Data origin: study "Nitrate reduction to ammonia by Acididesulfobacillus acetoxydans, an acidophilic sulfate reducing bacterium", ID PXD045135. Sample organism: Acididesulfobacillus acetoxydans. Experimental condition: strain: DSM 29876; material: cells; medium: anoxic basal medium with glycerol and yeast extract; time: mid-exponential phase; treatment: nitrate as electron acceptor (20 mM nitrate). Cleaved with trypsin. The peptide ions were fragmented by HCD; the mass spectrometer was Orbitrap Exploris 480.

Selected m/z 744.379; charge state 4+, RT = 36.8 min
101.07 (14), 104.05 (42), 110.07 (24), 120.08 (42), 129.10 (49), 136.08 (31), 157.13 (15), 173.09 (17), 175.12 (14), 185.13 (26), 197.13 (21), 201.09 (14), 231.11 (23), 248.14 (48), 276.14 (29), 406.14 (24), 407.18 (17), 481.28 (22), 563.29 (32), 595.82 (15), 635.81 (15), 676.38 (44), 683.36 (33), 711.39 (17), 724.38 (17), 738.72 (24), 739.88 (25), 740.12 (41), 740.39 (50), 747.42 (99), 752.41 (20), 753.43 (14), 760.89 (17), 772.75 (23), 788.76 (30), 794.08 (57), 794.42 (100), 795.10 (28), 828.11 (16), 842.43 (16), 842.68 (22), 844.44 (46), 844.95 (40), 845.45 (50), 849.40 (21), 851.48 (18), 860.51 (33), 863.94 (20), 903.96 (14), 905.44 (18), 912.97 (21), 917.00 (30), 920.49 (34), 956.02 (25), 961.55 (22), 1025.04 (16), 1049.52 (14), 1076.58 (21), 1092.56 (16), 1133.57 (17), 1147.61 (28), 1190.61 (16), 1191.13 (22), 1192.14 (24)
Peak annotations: 563.29 -> y4 | 676.38 -> y5 | 747.42 -> y6 | 860.51 -> y7 | 961.55 -> y8 | 481.28 -> y8++ | 1076.58 -> y9 | 1147.61 -> y10 | 844.44 -> y15++ | 912.97 -> y16++ | 1092.56 -> y19++ | 1190.61 -> y21++ | 794.08 -> y21+++ | 276.14 -> b2 | 407.18 -> b3 | 129.10 -> y1-H2O | 903.96 -> y16-H2O++ | 1133.57 -> y20-NH3++ | 635.81 -> b11-NH3++ | 905.44 -> b16-H2O++ | 101.07 -> a1 | 248.14 -> a2 | 739.88 -> prec-H2O++++ | 740.12 -> prec-NH3++++ | 157.13 -> IA-CO internal | 185.13 -> IA internal | 197.13 -> PV internal | 104.05 -> M immonium | 110.07 -> H immonium | 120.08 -> F immonium | 794.42 -> y21+++ iso1
Best candidate: QFMSTPVIM[Oxidation]VHPNDTIADTIALMREK, 95%
Chemical formula: C129H212N34O40S3
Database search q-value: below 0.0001
Taxon: Acididesulfobacillus acetoxydans
Neutral mass: 2973.487 Da